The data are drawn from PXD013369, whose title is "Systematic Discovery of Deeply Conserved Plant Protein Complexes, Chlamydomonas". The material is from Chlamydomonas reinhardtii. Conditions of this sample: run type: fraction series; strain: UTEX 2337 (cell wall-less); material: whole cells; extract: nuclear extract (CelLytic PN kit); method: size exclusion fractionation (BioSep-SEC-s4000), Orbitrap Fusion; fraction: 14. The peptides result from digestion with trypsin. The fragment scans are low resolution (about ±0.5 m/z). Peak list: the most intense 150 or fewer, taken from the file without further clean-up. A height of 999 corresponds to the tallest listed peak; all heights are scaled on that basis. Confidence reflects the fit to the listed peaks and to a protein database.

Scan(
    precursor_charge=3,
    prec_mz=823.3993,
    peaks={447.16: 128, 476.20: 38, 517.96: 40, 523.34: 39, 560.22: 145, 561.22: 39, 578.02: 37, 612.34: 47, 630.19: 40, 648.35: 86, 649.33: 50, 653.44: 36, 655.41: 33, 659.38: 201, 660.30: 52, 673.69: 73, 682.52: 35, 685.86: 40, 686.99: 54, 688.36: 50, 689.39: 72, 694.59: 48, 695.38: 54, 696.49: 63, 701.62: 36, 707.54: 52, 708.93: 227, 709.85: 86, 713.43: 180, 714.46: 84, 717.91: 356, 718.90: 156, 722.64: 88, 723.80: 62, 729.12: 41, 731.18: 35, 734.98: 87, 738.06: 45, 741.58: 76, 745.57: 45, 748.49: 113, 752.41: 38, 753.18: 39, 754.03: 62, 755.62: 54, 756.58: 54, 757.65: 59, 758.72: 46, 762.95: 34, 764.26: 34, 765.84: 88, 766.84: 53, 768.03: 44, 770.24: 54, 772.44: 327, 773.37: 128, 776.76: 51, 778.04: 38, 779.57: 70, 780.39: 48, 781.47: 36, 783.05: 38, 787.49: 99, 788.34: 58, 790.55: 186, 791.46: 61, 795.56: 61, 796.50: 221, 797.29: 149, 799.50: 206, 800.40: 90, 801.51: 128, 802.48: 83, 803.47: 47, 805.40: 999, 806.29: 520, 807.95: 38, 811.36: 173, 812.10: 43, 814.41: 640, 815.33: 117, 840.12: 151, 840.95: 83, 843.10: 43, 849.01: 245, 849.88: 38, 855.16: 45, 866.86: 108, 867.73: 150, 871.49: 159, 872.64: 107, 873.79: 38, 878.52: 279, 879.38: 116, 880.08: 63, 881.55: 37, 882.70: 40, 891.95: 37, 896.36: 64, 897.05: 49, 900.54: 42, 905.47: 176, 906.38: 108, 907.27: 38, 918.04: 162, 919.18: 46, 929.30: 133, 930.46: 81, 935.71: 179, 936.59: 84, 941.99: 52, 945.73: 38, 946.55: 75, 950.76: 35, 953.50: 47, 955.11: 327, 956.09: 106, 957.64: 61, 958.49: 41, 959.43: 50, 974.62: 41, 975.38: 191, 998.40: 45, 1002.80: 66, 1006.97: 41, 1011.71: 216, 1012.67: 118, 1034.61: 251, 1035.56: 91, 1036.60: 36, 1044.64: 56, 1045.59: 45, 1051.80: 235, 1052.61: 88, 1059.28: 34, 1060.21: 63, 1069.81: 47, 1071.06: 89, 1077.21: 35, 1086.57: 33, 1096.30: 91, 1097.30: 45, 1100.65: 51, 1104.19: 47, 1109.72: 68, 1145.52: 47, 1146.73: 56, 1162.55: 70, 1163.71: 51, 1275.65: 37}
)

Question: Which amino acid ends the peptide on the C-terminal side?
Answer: It is lysine (K).

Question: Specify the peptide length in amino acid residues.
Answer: Residues: 22.

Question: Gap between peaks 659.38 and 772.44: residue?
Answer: With a residue mass of 113.08, leucine or isoleucine (L/I) matches the gap of 113.06.

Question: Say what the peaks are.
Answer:
447.16	y4
560.22	y5 +I
659.38	y6 +V
772.44	y7 +I
871.49	y8 +V
1034.61	y9 +Y
878.52	y16++
612.34	b5
717.91	b13++
799.50	b14++ +Y
849.01	b15++ +V
905.47	b16++ +I
955.11	b17++ +V
1011.71	b18++ +I
708.93	b13-H2O++
561.22	y5 isotope
660.30	y6 isotope
773.37	y7 isotope
872.64	y8 isotope
1035.56	y9 isotope

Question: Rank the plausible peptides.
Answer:
  HLPTYTPSM[+15.9949]DM[+15.9949]GAYVIVINADK [0.99]